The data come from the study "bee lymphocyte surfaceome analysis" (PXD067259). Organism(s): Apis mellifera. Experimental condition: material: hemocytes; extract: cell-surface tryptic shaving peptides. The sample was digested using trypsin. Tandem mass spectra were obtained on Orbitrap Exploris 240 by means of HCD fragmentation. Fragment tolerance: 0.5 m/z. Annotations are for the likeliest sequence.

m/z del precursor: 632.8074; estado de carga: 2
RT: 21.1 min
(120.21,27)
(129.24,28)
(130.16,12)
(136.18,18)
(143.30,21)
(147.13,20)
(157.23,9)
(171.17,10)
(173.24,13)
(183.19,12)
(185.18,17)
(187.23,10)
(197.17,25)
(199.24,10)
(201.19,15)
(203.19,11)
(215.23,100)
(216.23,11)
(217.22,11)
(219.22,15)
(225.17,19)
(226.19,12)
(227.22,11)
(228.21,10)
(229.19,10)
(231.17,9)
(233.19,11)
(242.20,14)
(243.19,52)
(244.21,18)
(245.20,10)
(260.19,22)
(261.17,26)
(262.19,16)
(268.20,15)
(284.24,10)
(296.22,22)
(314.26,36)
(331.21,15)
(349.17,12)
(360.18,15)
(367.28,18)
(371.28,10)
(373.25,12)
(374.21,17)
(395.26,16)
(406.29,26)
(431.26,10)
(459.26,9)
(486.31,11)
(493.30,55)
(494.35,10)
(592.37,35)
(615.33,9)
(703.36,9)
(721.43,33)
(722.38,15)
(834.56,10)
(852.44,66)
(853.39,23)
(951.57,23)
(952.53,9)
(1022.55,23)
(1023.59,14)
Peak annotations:
147.13  y1
215.23  a2
225.17  b2-H2O
243.19  b2
262.19  y2
296.22  b3-H2O
314.26  b3
331.21  y3-H2O
349.17  y3
395.26  b4-H2O
406.29  y4
493.30  y5
494.35  y5 iso1
592.37  y6
703.36  y7-H2O
721.43  y7
722.38  y7 iso1
852.44  y8
853.39  y8 iso1
951.57  y9
952.53  y9 iso1
1022.55  y10
1023.59  y10 iso1
Sequences that fit:
- ELAVMEVSGSDK, 0.99
Calculated mass: 1263.6017 Da; Matched intensity: 53%; Bonds covered: 10 of 11; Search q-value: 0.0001; Protein: Eukaryotic translation initiation factor 4 gamma isoform X1 (Eif4g, A0A7M7L987); Residues: 1205-1216; Species: Apis mellifera; Observed mass: 1263.600 Da